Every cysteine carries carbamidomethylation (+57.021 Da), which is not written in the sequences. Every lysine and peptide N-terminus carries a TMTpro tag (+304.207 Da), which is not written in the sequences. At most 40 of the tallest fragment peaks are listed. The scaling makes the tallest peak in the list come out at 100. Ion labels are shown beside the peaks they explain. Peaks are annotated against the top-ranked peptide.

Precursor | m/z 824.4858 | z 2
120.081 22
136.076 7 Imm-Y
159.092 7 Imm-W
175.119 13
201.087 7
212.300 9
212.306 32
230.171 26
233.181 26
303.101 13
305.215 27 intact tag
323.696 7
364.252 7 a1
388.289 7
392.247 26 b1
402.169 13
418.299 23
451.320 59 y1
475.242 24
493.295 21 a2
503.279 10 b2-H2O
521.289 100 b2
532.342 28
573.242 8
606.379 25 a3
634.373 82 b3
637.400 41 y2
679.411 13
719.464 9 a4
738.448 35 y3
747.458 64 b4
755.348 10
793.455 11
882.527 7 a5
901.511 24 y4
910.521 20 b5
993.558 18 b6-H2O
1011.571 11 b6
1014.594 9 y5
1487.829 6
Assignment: SEIIYTWK
ID confidence: 99%
Monoisotopic mass: 1646.9529 Da; Mass error: +2.5 ppm; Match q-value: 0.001; Species: Rattus norvegicus; Neutral mass: 1646.957 Da; Order not fixed by the main ion series: none

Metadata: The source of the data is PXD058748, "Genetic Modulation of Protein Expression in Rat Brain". Sample species: Rattus norvegicus. Conditions of this sample: material: whole brain. For digestion, trypsin was used. Instrument and fragmentation method: Orbitrap Fusion, HCD.